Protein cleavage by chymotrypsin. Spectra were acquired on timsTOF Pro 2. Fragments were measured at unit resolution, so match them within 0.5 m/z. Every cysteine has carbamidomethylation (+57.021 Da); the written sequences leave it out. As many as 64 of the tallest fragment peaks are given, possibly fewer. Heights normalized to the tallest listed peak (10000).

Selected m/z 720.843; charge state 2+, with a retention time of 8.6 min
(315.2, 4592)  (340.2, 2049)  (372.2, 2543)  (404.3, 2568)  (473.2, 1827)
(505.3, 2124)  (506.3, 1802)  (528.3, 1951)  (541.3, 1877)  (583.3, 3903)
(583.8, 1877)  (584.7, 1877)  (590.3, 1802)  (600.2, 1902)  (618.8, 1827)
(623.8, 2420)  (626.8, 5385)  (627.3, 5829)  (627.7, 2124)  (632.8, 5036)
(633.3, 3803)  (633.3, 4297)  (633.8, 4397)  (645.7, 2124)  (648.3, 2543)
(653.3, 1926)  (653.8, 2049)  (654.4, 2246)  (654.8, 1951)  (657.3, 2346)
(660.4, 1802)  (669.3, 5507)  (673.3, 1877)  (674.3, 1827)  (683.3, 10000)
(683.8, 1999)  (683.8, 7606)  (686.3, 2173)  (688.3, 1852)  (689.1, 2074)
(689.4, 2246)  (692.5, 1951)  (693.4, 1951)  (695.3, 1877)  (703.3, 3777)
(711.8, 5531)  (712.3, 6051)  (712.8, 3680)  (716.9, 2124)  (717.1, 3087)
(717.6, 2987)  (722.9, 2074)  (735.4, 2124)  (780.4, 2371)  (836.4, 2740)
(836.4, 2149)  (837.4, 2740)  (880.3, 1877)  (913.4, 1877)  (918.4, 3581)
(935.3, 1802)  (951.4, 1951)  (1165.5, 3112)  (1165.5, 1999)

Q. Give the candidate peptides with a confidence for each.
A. TSSGSANTETTKVTG
How sure: 0.99

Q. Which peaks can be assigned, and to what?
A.
404.3	y4
505.3	y5
735.4	y7
836.4	y8
1165.5	y12
626.8	y13++
632.8	b13++
683.3	b14++
315.2	b4-H2O
473.2	b6-H2O
688.3	b8-H2O
689.4	b8-NH3
918.4	b10-H2O
583.3	y12++ or b12++
711.8	prec-H2O++